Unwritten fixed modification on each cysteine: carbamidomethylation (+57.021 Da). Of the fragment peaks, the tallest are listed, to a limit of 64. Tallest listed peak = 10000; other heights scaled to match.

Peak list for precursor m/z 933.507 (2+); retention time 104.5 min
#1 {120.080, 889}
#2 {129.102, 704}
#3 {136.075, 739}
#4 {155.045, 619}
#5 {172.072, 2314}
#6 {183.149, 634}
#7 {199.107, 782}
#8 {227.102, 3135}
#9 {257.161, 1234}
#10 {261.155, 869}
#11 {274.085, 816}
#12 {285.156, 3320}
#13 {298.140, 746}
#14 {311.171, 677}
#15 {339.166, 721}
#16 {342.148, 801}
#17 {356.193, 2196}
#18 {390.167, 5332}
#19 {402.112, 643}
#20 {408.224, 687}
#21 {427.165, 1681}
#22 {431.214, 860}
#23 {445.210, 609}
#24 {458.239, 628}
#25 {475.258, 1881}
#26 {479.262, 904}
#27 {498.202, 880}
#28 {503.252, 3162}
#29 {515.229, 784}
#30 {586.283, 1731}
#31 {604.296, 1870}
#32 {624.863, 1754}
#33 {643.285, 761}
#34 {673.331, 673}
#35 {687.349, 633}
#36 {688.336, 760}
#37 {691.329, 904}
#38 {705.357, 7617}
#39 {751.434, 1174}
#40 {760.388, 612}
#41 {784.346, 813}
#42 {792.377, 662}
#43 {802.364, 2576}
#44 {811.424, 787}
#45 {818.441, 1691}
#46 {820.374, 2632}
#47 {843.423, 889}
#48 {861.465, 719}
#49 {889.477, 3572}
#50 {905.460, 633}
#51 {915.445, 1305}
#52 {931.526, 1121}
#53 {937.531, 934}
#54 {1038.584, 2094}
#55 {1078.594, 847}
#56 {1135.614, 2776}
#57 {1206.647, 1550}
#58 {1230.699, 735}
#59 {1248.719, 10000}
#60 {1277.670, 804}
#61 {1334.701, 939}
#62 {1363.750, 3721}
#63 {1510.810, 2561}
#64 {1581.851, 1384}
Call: GNIAFDPLTSVFDTLKK
Certainty: 99%
Other possibilities: none in contention
Formula: C86H136N20O26; Monoisotopic mass: 1864.9935 Da; Share of listed intensity explained: 35%; Backbone bonds with an ion: 8 of 16; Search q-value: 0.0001; Species: Pisum sativum; Order taken from the database: G1-N2, P7-L8, S10-V11, F12-K17
Assignments:
y11+	1248.719
y12+	1363.750
b3+	285.156
y13+	1510.810
b2+	172.072
b4+	356.193
y9+	1038.584
y11++	624.863
y14+	1581.851
a3+	257.161
y6+	751.434
y8+	937.531
immonium F	120.080
y11-H2O+	1230.699
b4-NH3+	339.166
y1-H2O+	129.102
b2-NH3+	155.045

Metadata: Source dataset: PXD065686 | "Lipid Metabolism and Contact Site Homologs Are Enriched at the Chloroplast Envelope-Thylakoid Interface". Species sampled: Lathyrus oleraceus. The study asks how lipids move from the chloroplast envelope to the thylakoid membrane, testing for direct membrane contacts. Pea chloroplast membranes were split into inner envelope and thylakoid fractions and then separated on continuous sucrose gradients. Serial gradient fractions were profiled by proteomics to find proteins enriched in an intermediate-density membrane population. The sample: material: chloroplast membrane fraction; extract: sucrose gradient membrane fraction, in-gel tryptic digest. The proteins were cleaved with trypsin. The instrument used was Orbitrap Eclipse.